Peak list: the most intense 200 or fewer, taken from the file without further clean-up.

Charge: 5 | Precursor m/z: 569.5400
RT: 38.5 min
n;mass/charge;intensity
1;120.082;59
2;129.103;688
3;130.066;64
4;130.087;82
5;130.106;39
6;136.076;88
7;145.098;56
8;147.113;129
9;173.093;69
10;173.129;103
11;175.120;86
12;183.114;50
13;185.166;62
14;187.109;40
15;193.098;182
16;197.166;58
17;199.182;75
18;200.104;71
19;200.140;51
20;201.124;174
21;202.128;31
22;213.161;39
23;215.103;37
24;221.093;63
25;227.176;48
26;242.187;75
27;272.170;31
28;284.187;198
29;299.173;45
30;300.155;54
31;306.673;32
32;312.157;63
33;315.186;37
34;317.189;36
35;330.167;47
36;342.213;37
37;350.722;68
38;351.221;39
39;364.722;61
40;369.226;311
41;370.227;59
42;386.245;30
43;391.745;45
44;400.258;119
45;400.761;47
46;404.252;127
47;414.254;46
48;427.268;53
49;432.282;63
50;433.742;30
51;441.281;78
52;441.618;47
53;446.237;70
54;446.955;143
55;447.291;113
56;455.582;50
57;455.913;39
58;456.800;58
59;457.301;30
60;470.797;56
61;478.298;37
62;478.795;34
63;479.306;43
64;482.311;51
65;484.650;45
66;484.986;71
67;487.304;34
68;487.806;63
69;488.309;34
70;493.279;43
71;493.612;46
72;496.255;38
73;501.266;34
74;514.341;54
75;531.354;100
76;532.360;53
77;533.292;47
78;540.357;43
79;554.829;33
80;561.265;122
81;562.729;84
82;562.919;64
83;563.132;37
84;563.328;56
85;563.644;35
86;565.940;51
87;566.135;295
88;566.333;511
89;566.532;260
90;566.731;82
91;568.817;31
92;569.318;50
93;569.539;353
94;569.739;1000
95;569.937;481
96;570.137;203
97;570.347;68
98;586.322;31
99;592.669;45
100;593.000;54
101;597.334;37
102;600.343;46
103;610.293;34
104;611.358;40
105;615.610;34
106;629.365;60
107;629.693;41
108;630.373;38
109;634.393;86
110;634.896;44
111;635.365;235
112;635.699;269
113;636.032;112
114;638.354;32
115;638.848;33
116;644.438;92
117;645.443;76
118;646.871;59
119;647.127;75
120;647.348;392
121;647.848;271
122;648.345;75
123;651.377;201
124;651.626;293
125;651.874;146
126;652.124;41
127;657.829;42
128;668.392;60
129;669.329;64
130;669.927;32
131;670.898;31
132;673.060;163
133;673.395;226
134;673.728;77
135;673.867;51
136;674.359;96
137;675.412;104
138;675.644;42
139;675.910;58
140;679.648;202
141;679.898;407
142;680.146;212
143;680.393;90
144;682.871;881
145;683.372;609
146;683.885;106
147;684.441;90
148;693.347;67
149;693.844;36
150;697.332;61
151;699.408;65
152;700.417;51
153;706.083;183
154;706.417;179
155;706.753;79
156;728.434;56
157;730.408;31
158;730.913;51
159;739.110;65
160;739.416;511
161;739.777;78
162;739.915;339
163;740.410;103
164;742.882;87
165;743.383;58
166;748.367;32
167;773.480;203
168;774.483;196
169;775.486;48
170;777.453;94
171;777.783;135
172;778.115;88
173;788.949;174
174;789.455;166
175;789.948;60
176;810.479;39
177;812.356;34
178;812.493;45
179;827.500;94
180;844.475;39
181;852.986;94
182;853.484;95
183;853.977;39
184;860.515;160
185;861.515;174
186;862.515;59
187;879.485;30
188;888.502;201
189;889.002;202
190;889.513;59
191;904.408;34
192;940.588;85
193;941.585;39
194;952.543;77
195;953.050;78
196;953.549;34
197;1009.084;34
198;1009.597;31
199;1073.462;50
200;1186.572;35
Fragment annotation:
147.113	y1
404.252	y4
533.292	y5
647.348	y13^2+
682.871	y14^2+
455.582	y14^3+
739.416	y15^2+
493.279	y15^3+
788.949	y16^2+
852.986	y17^2+
888.502	y18^2+
592.669	y18^3+
952.543	y19^2+
635.365	y19^3+
1009.084	y20^2+
673.060	y20^3+
706.083	y21^3+
739.110	y22^3+
777.453	y23^3+
242.187	b2
386.245	b4
514.341	b5
629.365	b6
315.186	b6^2+
728.434	b7
364.722	b7^2+
827.500	b8
414.254	b8^2+
940.588	b9
470.797	b9^2+
634.393	b12^2+
129.103	y1-18
130.087	y1-17
638.354	y13-18^2+
673.867	y14-18^2+
674.359	y14-17^2+
730.408	y15-18^2+
879.485	y18-18^2+
611.358	b6-18
306.673	b6-17^2+
810.479	b8-17
675.412	b13-17^2+
565.940	precursor-18^5+
566.135	precursor-17^5+
569.539	precursor^5+
299.173	internal AQV
427.268	internal KAQV
441.281	internal IKAQ
120.082	Imm-F
130.106	y1-18 isotope
455.913	y14^3+ isotope
493.612	y15^3+ isotope
566.333	precursor-17^5+ isotope
566.532	precursor-17^5+ 2nd isotope
566.731	precursor-17^5+ 3rd isotope
569.739	precursor^5+ isotope
569.937	precursor^5+ 2nd isotope
570.137	precursor^5+ 3rd isotope
593.000	y18^3+ isotope
630.373	b6 isotope
634.896	b12^2+ isotope
635.699	y19^3+ isotope
636.032	y19^3+ 2nd isotope
647.848	y13^2+ isotope
648.345	y13^2+ 2nd isotope
673.395	y20^3+ isotope
673.728	y20^3+ 2nd isotope
675.910	b13-17^2+ isotope
683.372	y14^2+ isotope
706.417	y21^3+ isotope
706.753	y21^3+ 2nd isotope
730.913	y15-18^2+ isotope
739.915	y15^2+ isotope
740.410	y15^2+ 2nd isotope
777.783	y23^3+ isotope
778.115	y23^3+ 2nd isotope
789.455	y16^2+ isotope
853.484	y17^2+ isotope
889.002	y18^2+ isotope
941.585	b9 isotope
953.050	y19^2+ isotope
953.549	y19^2+ 2nd isotope
Peptide: KLGSKDVVIKAQVLAGGRGKGTFESGLK (very strong, 99%)
Elemental formula: C126H219N37O37 | Precursor error: +8.6 ppm | Bond coverage: 16 of 27 | Observed mass: 2842.664 Da | Order taken from the database: K1-L2, G3-S4, G16-F23, S25-L27

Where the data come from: Sampled organism(s): Homo sapiens. Proteins were digested with trypsin. MS/MS fragmentation: HCD.